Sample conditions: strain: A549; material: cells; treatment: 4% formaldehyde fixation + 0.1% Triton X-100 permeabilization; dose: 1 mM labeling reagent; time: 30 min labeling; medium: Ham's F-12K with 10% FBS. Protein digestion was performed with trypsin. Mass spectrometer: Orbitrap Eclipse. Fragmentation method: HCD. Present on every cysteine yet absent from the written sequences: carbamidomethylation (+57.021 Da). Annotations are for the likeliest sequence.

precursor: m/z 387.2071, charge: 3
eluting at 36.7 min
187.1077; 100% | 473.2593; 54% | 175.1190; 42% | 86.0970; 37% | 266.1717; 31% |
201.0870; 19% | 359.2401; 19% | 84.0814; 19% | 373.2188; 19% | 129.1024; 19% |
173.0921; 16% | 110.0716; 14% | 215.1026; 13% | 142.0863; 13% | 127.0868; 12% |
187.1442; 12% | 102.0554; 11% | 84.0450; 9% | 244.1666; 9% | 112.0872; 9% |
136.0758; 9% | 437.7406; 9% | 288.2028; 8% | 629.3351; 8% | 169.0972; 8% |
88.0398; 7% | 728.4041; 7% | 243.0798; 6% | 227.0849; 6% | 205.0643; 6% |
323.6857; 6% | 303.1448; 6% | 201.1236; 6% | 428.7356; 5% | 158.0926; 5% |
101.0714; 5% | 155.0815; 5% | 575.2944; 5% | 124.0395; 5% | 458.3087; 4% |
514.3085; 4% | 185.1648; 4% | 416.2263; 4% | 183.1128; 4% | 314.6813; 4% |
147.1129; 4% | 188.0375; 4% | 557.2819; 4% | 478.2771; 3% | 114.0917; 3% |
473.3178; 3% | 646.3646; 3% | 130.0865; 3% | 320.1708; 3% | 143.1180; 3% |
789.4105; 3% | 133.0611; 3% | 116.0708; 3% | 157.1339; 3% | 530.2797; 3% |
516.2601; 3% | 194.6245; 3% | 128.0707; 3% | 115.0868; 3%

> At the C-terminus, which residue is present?
Arginine (R)

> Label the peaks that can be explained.
175.1190,y1 +R
266.1717,y4^2+ +TVR
646.3646,y5 +D
323.6857,y5^2+
373.2188,y6^2+ +V
437.7406,y7^2+ +E
473.2593,y8^2+ +A
215.1026,b2 +DV
158.0926,y1-NH3
514.3085,y4-NH3
629.3351,y5-NH3
314.6813,y5-H2O^2+
728.4041,y6-NH3
428.7356,y7-H2O^2+
88.0398,a1
187.1077,a2
173.0921,internal-AE-CO
183.1128,internal-TV-H2O
201.0870,internal-AE
201.1236,internal-TV
84.0450,imm E-H2O
102.0554,imm E
112.0872,imm R-NH3

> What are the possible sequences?
DVAEVDTVRR
Confidence: 99%

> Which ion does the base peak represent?
Peak m/z 187.1077 -> a2: the first 2 residues (DV), charge 1+, minus CO.

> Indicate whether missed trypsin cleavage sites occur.
1 altogether: after R9.

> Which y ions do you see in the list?
y1, y4, y5, y6, y7 and y8.